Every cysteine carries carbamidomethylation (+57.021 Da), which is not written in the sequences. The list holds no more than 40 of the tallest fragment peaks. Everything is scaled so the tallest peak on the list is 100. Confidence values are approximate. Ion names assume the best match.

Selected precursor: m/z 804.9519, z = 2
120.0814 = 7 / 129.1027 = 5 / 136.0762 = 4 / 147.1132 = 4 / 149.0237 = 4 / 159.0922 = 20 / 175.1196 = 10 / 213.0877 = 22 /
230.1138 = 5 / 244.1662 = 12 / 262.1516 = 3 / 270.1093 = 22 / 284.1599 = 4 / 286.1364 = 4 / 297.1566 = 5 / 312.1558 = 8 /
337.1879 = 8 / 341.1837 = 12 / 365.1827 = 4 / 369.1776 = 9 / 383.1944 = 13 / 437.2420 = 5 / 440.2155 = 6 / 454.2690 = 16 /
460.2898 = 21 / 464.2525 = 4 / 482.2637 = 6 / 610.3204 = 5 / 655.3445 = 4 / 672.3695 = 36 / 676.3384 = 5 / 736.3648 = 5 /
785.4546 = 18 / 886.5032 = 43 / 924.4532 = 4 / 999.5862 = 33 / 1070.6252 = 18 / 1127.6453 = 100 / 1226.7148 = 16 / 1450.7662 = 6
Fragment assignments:
y11: 1127.6453
y8: 886.5032
y6: 672.3695
y9: 999.5862
int(GPD): 270.1093
int(PD): 213.0877
y4: 460.2898
y10: 1070.6252
y7: 785.4546
a5: 454.2690
y12: 1226.7148
b4: 383.1944
y1: 175.1196
int(GPDV): 369.1776
int(PDV): 312.1558
b5: 482.2637
int(PDVGA): 440.2155
b7: 610.3204
b4-H2O: 365.1827
y6-NH3: 655.3445
b5-H2O: 464.2525
Proposed sequence: LGPDVGALTLPDATLR, 0.99
Modified residues: none
Theoretical neutral mass: 1607.8883 Da
Precursor error: +0.6 ppm
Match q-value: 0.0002
Source protein: Ribosomal RNA large subunit methyltransferase M (rlmM, A0ABY3Z1N2)
Location: 33-48
Protein's organism: Streptomyces rimosus

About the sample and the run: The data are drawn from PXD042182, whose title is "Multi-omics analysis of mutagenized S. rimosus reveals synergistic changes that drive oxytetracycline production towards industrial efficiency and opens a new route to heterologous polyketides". Species: Streptomyces rimosus subsp. rimosus. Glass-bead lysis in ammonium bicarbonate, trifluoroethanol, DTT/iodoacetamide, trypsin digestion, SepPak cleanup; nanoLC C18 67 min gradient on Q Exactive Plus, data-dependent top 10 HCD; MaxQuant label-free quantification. The digesting enzyme was trypsin. Peaks come from MaxQuant's processed lists, in which most multiply charged fragments are given as 1+.